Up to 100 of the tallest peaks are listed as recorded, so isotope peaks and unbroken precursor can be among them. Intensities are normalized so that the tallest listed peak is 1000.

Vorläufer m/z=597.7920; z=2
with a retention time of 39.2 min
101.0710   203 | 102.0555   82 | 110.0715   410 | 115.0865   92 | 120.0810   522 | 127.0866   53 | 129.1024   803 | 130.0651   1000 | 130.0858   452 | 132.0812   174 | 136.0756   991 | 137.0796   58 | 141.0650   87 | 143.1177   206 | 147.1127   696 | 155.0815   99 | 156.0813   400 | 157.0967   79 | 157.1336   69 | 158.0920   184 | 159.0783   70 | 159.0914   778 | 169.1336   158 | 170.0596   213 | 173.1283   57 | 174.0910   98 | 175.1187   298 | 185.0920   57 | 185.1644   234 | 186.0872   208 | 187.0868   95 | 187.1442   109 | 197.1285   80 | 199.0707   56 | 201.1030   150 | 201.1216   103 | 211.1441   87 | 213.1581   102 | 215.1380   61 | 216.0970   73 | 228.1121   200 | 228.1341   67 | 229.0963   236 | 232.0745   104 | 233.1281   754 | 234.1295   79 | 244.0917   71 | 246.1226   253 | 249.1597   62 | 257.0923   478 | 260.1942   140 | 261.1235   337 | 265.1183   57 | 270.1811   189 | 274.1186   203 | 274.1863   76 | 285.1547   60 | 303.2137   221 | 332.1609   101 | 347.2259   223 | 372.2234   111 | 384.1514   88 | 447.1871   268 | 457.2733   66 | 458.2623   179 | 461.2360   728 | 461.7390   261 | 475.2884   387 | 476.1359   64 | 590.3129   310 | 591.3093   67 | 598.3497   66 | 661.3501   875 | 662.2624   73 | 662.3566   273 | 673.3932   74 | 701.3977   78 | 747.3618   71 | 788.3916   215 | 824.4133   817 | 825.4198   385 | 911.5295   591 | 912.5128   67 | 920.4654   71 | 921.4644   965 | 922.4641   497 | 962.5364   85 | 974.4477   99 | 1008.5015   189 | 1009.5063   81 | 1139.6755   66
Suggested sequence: WSPYADQSIK (99%)
Chemical formula: C55H79N13O17 | Intensity explained: 59% | Bond coverage: 9 of 9 | Organism: Homo sapiens | Neutral mass: 1193.569 Da | Residues whose order the peaks leave open: none
What each peak is:
* 136.0756 = imm Y
* 921.4644 = y8
* 661.3501 = y6
* 824.4133 = y7
* 129.1024 = y1-H2O
* 159.0914 = imm W
* 233.1281 = int PY-CO
* 461.2360 = y8 2+
* 147.1127 = y1
* 922.4641 = y8 iso1
* 130.0858 = y1-NH3
* 475.2884 = y4
* 825.4198 = y7 iso1
* 261.1235 = int PY
* 590.3129 = y5
* 662.3566 = y6 iso1
* 447.1871 = int PYAD
* 461.7390 = y8 2+ iso1
* 246.1226 = a2
* 347.2259 = y3
* 101.0710 = imm Q
* 274.1186 = b2
* 1008.5015 = y9
* 458.2623 = y4-NH3
* 260.1942 = y2
* 201.1216 = int SI
* 332.1609 = int PYA
* 1009.5063 = y9 iso1
* 234.1295 = int PY-CO iso1
* 157.0967 = int SP-CO
* 216.0970 = int QS
* 244.0917 = int DQ
* 457.2733 = y4-H2O
* 137.0796 = imm Y iso1
* 173.1283 = int SI-CO
* 185.0920 = int SP

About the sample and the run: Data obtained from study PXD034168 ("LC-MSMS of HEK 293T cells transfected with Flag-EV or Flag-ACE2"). Derived from Homo sapiens. Anti-FLAG M2 immunoprecipitation from transfected HEK293T lysates, SDS-PAGE, whole-lane excision, in-gel trypsin digestion; Easy-nLC 1000 nanoLC coupled to Q Exactive, searched with Proteome Discoverer 1.4. Recorded for this sample: strain: HEK293T; material: cell lysate; genotype: Flag-ACE2 overexpression; treatment: bait: Flag-ACE2; extract: anti-FLAG M2 immunoprecipitation, whole gel lane. Proteins were subjected to digestion with trypsin. Measured on Q Exactive HF (HCD).